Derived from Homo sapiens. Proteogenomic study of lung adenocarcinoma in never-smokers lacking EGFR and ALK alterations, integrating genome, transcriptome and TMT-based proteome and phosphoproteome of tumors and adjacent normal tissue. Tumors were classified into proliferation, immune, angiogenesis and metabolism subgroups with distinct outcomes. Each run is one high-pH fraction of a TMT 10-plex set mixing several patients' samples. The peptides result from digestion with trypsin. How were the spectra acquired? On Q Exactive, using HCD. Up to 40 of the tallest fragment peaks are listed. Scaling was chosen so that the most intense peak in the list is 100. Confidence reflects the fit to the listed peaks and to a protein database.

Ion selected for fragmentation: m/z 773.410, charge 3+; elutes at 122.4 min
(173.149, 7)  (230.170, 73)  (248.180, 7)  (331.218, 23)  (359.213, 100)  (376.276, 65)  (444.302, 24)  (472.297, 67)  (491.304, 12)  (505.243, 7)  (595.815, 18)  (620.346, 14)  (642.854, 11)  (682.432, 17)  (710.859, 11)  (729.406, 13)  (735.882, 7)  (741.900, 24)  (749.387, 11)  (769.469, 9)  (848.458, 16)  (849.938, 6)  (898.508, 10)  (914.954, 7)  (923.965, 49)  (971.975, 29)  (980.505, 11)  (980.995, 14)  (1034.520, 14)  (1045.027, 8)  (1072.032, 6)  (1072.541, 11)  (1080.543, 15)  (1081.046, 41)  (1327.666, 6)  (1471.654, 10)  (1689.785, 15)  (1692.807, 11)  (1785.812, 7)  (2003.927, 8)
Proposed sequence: (tmt)-EIPLSETERGEVEEDK(tmt)
Confidence: high, 99%
Modifications: a TMT 6/10/11-plex tag on the N-terminus and a TMT 6/10/11-plex tag on K16; Explained intensity: 74%; Backbone bonds with an ion: 12 of 15; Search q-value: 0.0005; Protein: Golgin subfamily B member 1 (GOLGB1, Q14789); Position in protein: 1026-1041; Organism: Homo sapiens; Observed mass: 2317.208 Da
Peak annotations:
tag ion: 230.170
a1: 331.218
b1: 359.213
y1: 376.276
a2: 444.302
b2: 472.297
y2: 491.304
y8++: 595.815
y3: 620.346
b9++: 642.854
b4: 682.432
y10++: 710.859
b11++: 735.882
y4: 749.387
b5: 769.469
y5: 848.458
b13++: 849.938
b6: 898.508
y14-H2O++: 914.954
y14++: 923.965
b15++: 971.975
y15++: 980.505
y7: 1034.520